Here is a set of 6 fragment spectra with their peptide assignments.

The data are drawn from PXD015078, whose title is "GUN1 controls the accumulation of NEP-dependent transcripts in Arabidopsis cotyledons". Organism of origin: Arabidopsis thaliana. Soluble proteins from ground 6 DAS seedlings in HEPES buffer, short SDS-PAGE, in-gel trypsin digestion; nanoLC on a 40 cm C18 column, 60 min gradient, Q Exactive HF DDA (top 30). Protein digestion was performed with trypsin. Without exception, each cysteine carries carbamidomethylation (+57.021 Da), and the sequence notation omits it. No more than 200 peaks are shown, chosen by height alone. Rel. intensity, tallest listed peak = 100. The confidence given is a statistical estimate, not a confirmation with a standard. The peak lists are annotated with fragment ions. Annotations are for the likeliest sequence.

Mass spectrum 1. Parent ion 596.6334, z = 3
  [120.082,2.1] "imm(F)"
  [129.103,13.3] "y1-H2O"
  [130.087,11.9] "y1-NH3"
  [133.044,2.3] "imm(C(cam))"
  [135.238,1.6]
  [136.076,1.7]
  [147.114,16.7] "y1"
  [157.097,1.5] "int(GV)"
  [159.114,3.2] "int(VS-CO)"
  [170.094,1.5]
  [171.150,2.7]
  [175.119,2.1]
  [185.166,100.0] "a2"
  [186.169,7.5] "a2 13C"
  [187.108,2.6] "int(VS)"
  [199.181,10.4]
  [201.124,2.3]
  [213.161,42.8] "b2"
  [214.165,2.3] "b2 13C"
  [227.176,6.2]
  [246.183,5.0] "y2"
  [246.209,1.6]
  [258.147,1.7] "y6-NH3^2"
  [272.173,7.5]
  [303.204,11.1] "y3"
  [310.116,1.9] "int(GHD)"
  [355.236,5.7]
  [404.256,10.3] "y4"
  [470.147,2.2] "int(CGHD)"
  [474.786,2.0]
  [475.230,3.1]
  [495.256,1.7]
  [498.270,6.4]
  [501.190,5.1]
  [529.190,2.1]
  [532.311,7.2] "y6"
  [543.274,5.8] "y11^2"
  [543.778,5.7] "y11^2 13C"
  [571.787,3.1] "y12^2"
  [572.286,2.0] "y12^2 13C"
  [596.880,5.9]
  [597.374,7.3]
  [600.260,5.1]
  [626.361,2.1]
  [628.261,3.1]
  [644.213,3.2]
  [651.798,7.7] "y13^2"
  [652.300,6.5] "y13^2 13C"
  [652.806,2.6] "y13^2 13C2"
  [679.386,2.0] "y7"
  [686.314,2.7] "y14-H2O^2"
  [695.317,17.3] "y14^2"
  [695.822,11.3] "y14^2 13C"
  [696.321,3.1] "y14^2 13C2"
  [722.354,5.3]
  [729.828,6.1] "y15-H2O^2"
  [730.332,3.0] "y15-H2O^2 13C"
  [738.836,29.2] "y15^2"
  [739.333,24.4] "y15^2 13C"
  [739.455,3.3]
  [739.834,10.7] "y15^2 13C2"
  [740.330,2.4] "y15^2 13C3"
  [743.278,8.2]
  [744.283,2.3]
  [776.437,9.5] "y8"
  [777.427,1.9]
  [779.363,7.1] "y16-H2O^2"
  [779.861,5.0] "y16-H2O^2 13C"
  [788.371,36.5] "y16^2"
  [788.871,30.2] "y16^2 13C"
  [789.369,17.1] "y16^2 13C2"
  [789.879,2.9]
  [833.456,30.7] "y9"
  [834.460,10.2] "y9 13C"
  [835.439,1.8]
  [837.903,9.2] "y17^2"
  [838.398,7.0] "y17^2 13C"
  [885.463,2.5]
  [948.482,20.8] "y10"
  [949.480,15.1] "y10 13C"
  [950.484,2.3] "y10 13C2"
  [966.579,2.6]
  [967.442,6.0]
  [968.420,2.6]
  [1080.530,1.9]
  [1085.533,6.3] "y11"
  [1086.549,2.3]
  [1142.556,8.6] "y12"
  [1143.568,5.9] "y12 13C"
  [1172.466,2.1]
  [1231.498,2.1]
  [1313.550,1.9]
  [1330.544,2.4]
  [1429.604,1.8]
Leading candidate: IVVSSCGHDGPFGATGVK
Posterior probability: 0.99
Elemental formula: C77H122N22O25S
Bonds covered: 16 of 17
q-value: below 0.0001

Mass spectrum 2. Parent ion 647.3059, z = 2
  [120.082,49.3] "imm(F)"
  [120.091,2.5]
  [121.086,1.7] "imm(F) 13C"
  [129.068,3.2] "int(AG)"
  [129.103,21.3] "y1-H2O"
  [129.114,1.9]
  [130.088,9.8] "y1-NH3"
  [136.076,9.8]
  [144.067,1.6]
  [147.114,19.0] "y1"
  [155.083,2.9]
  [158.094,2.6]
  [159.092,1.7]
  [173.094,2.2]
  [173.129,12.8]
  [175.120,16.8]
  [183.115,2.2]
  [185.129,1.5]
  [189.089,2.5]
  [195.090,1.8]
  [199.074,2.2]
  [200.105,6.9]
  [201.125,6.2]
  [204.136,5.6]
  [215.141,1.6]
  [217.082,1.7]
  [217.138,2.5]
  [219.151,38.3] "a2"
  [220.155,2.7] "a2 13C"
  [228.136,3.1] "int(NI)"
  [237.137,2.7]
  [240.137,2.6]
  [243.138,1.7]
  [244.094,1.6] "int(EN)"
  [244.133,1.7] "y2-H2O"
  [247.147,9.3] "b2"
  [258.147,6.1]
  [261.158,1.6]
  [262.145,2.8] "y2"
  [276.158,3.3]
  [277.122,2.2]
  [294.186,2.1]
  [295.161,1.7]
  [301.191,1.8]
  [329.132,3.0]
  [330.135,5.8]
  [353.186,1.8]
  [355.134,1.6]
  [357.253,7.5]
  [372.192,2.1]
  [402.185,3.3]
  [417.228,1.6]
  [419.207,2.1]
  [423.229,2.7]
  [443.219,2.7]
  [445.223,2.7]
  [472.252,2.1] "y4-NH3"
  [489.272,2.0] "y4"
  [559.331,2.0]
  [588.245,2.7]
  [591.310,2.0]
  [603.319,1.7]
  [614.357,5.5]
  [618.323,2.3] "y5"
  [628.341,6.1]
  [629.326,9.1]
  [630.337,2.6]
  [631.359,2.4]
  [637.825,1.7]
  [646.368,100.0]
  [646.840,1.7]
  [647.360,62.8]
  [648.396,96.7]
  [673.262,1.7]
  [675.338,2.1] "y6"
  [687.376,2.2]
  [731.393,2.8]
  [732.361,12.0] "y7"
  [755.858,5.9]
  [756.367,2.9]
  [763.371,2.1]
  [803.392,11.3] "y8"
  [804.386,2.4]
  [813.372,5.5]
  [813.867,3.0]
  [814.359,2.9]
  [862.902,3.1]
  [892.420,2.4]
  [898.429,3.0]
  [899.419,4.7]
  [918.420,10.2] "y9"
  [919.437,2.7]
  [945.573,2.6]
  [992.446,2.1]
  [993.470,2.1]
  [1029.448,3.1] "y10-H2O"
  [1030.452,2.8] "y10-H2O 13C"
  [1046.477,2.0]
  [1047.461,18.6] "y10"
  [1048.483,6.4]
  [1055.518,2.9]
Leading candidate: FVEDAGGENIDK
Posterior probability: 0.99
Elemental formula: C55H84N14O22
Bonds covered: 9 of 11
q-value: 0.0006

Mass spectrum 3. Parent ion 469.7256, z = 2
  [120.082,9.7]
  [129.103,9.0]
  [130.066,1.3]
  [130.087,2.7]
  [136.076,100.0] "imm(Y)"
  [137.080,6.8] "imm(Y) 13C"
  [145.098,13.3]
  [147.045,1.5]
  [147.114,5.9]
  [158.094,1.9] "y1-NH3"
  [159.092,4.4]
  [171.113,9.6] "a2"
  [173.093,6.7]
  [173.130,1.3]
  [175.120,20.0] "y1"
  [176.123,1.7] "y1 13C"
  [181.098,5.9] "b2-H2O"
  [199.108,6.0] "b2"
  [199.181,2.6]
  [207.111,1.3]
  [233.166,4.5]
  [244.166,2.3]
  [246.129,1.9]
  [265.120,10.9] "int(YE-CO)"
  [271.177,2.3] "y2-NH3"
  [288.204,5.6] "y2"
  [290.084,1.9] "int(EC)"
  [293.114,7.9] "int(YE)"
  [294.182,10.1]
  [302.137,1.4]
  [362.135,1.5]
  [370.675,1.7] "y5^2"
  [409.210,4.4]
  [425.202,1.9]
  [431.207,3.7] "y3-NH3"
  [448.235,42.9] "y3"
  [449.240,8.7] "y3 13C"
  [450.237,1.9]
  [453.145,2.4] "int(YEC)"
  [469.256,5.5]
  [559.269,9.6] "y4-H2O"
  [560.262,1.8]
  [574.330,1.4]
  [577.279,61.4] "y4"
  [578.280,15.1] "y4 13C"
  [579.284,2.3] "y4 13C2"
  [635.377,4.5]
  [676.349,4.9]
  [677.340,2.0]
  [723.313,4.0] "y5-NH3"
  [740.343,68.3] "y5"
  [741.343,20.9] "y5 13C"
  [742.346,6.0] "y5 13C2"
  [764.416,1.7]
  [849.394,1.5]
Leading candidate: TPYECLR
Posterior probability: 0.99
Elemental formula: C40H63N11O13S
Bonds covered: 5 of 6
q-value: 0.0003

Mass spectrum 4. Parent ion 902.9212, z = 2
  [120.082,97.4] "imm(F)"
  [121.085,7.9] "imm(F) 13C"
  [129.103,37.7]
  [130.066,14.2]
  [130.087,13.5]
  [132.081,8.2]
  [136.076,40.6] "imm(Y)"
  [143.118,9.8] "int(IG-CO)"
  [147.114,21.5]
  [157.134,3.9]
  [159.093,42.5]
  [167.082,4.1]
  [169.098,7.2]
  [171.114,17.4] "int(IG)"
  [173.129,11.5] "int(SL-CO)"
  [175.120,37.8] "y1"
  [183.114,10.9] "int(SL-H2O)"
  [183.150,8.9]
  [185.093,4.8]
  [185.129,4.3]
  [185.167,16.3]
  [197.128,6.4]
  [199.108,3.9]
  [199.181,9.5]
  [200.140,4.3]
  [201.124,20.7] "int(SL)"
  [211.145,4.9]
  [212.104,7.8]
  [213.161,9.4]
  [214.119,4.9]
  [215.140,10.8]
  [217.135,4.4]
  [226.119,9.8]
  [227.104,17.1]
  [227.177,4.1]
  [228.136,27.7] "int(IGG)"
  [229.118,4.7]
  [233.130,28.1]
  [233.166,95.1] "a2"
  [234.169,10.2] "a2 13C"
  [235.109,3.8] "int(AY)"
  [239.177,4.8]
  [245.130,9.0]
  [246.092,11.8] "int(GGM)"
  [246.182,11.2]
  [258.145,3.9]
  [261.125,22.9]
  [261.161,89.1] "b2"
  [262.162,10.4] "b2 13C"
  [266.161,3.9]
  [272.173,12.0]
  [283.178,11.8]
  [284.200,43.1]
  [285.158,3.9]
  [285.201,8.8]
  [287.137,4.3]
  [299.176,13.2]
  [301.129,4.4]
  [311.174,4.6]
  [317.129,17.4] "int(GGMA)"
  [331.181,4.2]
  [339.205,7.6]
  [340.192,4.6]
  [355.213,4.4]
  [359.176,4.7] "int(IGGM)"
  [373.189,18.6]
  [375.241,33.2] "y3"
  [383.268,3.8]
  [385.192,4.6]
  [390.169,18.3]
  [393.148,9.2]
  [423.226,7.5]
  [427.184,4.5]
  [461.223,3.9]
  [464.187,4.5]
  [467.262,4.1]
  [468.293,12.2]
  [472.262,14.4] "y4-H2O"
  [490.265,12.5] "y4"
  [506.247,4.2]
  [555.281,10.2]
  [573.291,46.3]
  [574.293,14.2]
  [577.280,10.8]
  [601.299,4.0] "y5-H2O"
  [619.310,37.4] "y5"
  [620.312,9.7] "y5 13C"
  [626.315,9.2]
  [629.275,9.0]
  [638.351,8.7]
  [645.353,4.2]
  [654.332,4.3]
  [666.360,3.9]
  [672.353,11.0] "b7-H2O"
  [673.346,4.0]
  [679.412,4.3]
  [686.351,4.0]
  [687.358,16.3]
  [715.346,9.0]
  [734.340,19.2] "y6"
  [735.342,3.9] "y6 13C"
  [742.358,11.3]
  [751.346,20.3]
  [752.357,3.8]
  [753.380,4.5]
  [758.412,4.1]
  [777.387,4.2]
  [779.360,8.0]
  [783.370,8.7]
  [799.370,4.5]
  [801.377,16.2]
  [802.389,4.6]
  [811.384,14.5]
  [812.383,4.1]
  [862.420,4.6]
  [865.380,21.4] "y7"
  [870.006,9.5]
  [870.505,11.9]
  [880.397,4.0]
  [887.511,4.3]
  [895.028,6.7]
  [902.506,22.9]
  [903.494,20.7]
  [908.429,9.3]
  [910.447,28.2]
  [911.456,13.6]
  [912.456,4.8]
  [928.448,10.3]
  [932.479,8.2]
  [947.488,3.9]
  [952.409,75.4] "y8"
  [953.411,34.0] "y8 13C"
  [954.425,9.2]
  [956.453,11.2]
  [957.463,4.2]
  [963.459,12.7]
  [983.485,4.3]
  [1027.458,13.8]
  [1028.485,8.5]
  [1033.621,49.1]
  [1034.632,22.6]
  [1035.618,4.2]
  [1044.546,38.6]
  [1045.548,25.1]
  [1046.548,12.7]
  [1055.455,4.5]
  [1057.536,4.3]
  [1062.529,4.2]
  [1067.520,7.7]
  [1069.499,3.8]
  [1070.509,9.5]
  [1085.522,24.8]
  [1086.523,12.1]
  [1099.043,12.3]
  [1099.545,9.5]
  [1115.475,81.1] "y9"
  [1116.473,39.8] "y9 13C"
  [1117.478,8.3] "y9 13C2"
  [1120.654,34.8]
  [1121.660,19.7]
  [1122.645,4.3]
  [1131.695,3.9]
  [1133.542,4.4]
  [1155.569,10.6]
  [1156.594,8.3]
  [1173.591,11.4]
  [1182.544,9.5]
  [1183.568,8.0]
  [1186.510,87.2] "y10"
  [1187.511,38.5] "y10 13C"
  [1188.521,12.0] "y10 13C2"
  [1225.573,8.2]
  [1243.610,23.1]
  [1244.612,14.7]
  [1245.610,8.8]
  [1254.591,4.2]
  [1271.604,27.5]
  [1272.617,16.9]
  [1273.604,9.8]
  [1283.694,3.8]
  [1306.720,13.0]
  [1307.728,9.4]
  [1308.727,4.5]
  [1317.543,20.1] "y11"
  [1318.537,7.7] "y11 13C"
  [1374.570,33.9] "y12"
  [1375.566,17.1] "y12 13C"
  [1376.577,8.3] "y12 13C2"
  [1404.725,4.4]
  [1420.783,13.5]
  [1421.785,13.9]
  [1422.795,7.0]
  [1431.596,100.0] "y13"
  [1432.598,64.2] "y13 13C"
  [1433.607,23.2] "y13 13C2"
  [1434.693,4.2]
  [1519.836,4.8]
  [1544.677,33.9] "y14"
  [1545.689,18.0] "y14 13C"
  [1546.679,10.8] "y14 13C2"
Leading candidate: LFIGGMAYSMDEDSLR
Posterior probability: 0.99
Elemental formula: C78H121N19O26S2
Bonds covered: 13 of 15
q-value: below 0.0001

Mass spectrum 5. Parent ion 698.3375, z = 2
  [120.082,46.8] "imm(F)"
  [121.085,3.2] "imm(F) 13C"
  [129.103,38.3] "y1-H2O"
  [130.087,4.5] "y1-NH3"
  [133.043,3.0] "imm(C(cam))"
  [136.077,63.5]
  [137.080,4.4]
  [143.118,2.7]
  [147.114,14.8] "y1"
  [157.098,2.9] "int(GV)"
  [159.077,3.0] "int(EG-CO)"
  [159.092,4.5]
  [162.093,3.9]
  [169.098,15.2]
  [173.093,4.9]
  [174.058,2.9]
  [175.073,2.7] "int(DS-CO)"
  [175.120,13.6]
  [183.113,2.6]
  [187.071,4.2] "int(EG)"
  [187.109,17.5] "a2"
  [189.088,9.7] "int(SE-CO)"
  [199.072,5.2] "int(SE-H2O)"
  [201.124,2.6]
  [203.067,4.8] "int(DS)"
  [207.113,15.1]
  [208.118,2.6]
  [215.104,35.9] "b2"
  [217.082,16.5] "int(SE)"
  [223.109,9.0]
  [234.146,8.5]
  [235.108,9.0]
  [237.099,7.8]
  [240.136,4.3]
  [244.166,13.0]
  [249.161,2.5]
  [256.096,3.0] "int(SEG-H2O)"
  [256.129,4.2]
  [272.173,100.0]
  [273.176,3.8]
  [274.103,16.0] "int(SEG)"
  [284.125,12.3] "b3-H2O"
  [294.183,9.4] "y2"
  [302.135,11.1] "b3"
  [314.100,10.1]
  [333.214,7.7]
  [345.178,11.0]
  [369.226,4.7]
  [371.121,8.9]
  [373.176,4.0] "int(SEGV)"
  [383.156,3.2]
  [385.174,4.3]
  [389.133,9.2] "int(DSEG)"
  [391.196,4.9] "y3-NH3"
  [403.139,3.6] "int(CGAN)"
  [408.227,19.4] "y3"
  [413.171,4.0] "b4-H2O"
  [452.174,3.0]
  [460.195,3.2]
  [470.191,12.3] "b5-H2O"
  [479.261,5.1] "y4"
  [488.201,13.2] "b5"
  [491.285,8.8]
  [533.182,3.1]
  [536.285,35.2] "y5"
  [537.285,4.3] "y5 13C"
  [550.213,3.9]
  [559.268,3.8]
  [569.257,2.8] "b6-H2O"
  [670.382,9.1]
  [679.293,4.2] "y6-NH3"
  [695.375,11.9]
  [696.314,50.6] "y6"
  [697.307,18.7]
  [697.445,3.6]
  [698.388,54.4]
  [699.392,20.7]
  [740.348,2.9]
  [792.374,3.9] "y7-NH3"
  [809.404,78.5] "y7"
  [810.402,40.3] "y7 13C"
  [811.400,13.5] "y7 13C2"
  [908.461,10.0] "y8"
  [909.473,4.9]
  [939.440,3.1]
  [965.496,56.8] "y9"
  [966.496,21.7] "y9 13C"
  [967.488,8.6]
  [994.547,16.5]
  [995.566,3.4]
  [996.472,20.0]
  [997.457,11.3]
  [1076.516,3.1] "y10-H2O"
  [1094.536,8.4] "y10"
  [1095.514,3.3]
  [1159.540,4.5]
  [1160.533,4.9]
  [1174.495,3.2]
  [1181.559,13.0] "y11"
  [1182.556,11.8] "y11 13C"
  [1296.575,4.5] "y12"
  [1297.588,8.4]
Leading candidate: VDSEGVLCGANFK
Posterior probability: 0.99
Elemental formula: C59H94N16O21S
Bonds covered: 12 of 12
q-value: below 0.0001

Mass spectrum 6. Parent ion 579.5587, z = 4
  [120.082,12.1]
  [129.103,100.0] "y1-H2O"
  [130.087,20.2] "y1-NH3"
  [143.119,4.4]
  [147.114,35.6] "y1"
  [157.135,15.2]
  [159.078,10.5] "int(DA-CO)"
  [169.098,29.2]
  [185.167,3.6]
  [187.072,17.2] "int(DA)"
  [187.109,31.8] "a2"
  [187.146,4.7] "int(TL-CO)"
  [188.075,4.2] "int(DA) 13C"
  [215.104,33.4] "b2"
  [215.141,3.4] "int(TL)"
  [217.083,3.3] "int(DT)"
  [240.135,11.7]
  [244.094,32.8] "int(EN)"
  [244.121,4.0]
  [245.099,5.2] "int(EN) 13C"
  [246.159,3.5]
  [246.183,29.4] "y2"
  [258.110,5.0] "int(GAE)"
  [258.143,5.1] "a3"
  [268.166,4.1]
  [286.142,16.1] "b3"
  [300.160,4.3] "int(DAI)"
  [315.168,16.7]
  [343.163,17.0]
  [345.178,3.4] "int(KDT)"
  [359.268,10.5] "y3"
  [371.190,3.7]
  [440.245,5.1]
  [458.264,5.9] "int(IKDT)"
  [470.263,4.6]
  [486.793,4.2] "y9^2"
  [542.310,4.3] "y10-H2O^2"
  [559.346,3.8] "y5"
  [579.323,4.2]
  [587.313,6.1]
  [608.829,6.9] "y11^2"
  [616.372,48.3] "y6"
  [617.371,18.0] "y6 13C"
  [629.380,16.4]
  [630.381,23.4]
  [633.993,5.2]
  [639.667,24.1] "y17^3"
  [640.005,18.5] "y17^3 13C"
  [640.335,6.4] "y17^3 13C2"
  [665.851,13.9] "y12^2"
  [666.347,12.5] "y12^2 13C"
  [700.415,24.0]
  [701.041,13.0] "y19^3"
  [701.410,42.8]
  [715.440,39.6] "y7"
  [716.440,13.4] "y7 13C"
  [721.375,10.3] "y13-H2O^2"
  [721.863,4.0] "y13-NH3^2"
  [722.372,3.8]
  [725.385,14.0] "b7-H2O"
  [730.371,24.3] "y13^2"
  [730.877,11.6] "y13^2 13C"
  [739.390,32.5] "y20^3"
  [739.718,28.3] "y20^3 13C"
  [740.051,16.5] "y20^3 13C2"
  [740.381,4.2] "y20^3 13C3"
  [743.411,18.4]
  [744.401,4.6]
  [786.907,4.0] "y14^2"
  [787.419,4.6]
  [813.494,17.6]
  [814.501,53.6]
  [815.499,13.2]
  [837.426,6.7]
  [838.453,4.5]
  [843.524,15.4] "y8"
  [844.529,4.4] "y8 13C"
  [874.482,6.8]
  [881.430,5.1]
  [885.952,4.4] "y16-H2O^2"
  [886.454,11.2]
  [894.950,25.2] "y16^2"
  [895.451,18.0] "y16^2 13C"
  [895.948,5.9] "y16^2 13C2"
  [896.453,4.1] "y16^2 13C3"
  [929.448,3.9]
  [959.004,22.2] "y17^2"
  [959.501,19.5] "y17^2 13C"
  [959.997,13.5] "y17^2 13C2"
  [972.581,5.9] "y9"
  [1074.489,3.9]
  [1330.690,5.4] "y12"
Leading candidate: VDAIKDTLENDEEKVGAEIVK
Posterior probability: 0.99
Elemental formula: C99H167N25O38
Bonds covered: 17 of 20
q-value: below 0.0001